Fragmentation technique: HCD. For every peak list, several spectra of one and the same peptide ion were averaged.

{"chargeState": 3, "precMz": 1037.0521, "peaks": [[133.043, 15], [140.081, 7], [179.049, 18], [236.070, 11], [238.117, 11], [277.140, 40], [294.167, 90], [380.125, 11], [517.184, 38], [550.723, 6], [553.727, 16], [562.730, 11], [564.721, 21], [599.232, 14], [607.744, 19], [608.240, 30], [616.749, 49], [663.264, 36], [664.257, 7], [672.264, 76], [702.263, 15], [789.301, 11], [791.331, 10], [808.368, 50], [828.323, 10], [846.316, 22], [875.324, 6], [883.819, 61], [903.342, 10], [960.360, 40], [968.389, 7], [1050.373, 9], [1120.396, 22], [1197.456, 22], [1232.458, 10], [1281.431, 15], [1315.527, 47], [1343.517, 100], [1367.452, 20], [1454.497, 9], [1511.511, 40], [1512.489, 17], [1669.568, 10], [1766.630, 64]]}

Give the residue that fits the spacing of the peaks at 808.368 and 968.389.
Here the gap is 160.021, a match for cysteine (C) with carbamidomethylation with its residue mass of 160.031.

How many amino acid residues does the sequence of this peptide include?
Peptide length = 30 residues.

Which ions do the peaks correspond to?
179.049 y1, 236.070 y2, 380.125 y4, 517.184 y5, 702.263 y7, 789.301 y8, 846.316 y9, 903.342 y10, 960.360 y11, 1120.396 y12, 1367.452 y14, 1454.497 y15, 1511.511 y16, 1669.568 y18, 1766.630 y19, 883.819 y19^2, 294.167 b2, 808.368 b7, 968.389 b8, 564.721 b9^2, 608.240 b10^2, 1343.517 b11, 672.264 b11^2, 277.140 b2-NH3, 1197.456 b10-H2O, 599.232 b10-H2O^2, 663.264 b11-H2O^2, 1315.527 a11, 133.043 imm C(cam)

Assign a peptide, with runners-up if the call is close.
HRPQSSDC[Carbamidomethyl]C[Carbamidomethyl]SQPSAGSSC[Carbamidomethyl]C[Carbamidomethyl]GGGSGQHSGGC[Carbamidomethyl] - high

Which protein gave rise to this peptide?
Late cornified envelope protein 1F (LCE1F, Q5T754), residues 88 to 117.

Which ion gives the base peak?
m/z 1343.517: b11, the first 11 residues (HRPQSSDCCSQ), charge 1+.